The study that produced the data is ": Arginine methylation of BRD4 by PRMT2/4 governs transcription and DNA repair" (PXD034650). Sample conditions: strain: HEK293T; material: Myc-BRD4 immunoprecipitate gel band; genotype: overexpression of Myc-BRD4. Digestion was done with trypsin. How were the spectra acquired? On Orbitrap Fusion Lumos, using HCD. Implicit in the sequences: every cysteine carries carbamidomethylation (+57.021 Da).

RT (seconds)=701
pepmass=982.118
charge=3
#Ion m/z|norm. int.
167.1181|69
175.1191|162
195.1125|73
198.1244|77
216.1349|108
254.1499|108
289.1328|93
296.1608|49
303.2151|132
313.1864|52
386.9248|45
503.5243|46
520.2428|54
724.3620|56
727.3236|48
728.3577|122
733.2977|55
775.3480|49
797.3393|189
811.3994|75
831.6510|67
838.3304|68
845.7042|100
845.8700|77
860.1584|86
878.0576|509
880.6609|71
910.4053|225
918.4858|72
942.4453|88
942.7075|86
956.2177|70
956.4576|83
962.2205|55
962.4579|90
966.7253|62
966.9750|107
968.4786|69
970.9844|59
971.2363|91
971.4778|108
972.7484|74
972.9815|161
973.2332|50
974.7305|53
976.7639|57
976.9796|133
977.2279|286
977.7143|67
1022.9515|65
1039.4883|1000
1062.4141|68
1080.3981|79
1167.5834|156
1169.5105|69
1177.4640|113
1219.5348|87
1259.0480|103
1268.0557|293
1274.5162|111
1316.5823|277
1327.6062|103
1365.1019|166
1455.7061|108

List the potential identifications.
SKPPPTYESEEEDKCKPMSYEEKR (prob. 99%)

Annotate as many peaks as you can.
167.1181 = internal PP-28; 175.1191 = y1; 195.1125 = internal PP; 198.1244 = b2-18; 216.1349 = b2; 254.1499 = b5(2+); 289.1328 = internal KC; 296.1608 = b3-17; 303.2151 = y2; 313.1864 = b3; 520.2428 = y8(2+); 724.3620 = y5; 728.3577 = y11(2+); 811.3994 = y6; 878.0576 = y21(3+); 910.4053 = y22(3+); 942.4453 = y7; 1022.9515 = y16(2+); 1039.4883 = y8; 1167.5834 = y9; 1219.5348 = y19(2+); 1259.0480 = y20-18(2+); 1268.0557 = y20(2+); 1316.5823 = y21(2+); 1327.6062 = y10; 1365.1019 = y22(2+); 1455.7061 = y11